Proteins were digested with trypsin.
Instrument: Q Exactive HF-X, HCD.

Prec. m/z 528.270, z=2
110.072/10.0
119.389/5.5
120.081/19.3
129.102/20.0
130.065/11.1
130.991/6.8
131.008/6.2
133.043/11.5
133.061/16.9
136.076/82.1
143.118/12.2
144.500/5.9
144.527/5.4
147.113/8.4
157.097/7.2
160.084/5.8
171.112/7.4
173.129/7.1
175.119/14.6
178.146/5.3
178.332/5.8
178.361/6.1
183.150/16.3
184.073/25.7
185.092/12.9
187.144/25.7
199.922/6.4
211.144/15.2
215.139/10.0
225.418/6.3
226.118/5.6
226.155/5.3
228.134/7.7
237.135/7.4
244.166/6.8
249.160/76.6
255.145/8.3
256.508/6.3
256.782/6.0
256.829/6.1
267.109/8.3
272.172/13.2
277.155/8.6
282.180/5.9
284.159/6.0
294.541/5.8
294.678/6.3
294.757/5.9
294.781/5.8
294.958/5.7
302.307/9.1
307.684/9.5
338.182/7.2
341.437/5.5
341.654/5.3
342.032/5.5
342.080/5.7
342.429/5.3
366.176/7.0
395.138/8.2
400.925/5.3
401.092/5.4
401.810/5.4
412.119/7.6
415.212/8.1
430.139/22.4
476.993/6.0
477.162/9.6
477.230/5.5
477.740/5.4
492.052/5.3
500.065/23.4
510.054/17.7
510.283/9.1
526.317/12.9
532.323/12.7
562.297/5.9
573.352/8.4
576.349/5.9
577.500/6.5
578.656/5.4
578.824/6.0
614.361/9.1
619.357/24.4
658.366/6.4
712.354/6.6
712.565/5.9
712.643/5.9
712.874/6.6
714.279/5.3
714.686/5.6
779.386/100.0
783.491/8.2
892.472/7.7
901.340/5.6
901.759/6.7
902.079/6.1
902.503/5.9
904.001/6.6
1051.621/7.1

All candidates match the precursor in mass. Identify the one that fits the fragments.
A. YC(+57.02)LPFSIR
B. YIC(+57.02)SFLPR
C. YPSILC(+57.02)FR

YIC(+57.02)SFLPR, choice B. Matches (b and y ions) = 3 for A, 7 for B and 2 for C.

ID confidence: 99%
Fragment matches:
- y6, 779.39
- imm Y, 136.08
- a2, 249.16
- y5, 619.36
- imm F, 120.08
- y1, 175.12
- y2, 272.17
- y4, 532.32
- imm C(cam), 133.04
- b2, 277.16
- y2-NH3, 255.15
- int(C(+57.02)SF), 395.14
- y7, 892.47